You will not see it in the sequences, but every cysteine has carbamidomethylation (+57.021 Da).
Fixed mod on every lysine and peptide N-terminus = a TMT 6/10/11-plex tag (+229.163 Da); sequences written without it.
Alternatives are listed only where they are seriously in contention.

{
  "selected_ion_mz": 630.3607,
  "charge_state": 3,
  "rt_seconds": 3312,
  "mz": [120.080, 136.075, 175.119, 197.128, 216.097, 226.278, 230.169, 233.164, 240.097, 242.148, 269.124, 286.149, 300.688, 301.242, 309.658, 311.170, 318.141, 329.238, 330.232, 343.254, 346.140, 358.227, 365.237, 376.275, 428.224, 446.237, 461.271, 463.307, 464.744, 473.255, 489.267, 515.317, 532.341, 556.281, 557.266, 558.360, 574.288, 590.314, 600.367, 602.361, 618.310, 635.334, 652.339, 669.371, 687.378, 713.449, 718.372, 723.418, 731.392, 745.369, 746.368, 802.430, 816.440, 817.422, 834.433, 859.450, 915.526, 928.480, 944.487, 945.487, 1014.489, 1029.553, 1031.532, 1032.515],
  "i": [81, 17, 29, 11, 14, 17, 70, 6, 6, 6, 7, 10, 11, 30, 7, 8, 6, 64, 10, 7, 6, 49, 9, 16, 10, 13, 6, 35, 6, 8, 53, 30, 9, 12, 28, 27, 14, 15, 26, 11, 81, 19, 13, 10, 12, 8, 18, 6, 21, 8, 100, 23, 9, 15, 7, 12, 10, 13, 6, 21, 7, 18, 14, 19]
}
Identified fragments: 376.28 is y1, 463.31 is y2, 600.37 is y3, 300.69 is y3²⁺, 713.45 is y4, 358.23 is b1, 489.27 is b2, 602.36 is b3, 731.39 is b4, 802.43 is b5, 915.53 is b6, 1029.55 is b7, 330.23 is a1, 461.27 is a2, 446.24 is internal ALNF, 120.08 is immonium F, 230.17 is cleaved tag
Best candidate: QMLEALNFLHSK
Confidence in the match: 99%
Runners-up: none
Mods: only the fixed ones
Explained intensity: 36%
Taxon: Homo sapiens
Order taken from the database: none

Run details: The sample was taken from Homo sapiens. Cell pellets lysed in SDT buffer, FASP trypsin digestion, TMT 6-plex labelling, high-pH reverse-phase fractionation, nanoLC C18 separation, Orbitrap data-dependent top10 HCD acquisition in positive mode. Sample details: strain: SaOS-2; material: osteosarcoma cells; tmt mix: MST4 overexpression and empty vector control, three replicates each. Proteolytic enzyme: trypsin. Spectra were acquired by HCD fragmentation; the instrument was Orbitrap Fusion.